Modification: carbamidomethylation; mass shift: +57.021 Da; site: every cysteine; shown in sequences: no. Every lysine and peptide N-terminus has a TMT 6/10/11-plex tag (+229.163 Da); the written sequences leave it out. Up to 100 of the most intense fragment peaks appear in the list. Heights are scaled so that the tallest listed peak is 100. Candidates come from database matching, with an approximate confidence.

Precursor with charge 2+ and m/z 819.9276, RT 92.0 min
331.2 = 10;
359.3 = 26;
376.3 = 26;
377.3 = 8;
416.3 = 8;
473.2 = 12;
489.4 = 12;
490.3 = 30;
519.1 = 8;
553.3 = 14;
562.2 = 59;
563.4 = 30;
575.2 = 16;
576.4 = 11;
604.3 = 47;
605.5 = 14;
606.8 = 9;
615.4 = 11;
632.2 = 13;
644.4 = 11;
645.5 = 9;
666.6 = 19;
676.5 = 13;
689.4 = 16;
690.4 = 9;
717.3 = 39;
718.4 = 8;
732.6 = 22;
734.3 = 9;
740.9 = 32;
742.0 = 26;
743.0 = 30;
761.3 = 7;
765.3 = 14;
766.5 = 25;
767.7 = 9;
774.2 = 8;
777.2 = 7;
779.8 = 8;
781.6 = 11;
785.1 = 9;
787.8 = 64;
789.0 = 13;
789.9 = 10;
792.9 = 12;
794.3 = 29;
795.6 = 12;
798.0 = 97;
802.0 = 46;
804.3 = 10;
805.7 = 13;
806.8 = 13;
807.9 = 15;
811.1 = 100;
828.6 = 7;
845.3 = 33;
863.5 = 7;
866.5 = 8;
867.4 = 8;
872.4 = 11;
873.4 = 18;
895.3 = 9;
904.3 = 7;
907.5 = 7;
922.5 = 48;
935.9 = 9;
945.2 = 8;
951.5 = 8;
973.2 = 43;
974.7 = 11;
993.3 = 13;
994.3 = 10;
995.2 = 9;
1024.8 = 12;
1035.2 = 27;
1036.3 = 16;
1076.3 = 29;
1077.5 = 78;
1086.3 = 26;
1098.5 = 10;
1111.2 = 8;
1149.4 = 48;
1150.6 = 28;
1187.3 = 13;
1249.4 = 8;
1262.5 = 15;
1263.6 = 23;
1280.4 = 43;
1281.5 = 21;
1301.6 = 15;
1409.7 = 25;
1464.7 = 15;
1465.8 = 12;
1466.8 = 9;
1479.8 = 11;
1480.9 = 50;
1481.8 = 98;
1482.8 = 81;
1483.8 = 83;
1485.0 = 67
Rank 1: EMNIQQLTNYR
P(correct): 99%
Mods: only the fixed ones
Monoisotopic mass: 1637.8398 Da
Explained intensity: 30%
Cleavages seen: 9 of 10
Precursor neutral mass: 1637.841 Da
Residues whose order the peaks leave open: T8-N9
Fragment assignments: a1 at 331.2, b1 at 359.3, b2 at 490.3, y4 at 553.3, y9++ at 575.2, b3 at 604.3, b3 iso1 at 605.5, a4 at 689.4, b4 at 717.3, b4 iso1 at 718.4, y6-NH3 at 777.2, y6 at 794.3, prec-H2O++ at 811.1, b5 at 845.3, y7-H2O at 904.3, y7 at 922.5, b6 at 973.2, b7 at 1086.3, y9 at 1149.4, y10-H2O at 1262.5, y10 at 1280.4, y10 iso1 at 1281.5, b9 at 1301.6, b10 at 1464.7, b10 iso1 at 1465.8

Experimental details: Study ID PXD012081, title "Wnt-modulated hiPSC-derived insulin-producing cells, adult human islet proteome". Sample species: Homo sapiens. The sample was digested using trypsin. MS2 spectra: CID, acquired on Orbitrap Fusion. Fragment m/z values are accurate only to about 0.5.